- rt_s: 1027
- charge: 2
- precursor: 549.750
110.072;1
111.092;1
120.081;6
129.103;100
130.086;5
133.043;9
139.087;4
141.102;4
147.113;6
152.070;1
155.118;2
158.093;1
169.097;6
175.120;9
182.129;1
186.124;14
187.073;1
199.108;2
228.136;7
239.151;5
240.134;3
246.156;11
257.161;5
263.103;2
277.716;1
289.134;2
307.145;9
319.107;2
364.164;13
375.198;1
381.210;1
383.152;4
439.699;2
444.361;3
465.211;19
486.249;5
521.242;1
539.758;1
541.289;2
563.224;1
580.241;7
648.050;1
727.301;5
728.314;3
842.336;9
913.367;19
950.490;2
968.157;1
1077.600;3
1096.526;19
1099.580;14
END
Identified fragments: 147.113 (y1 +K) | 307.145 (y2 +C(+57.02)) | 364.164 (y3 +G) | 465.211 (y4 +T) | 580.241 (y5 +D) | 727.301 (y6 +F) | 842.336 (y7 +D) | 913.367 (y8 +A) | 521.242 (y9++ +K) | 186.124 (b2 +GK) | 257.161 (b3 +A) | 129.103 (y1-H2O) | 130.086 (y1-NH3) | 289.134 (y2-H2O) | 169.097 (b2-NH3) | 239.151 (b3-H2O) | 240.134 (b3-NH3) | 319.107 (int TGC(+57.02)) | 120.081 (immonium F) | 133.043 (immonium C(cam))
Candidate: GKADFDTGC(+57.02)K
Reliability: 99%
PTMs: carbamidomethylation on C9
Chemical formula: C45H71N13O17S
Theoretical neutral mass: 1097.4812 Da
Matched intensity: 69%
Bond coverage: 9 of 9
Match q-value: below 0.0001
Precursor neutral mass: 1097.485 Da
Stretches of unproven order: none

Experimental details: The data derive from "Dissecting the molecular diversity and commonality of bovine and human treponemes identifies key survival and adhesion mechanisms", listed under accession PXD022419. Sample details: material: cell pellet. Enzyme: trypsin. For these measurements the instrument was Q Exactive.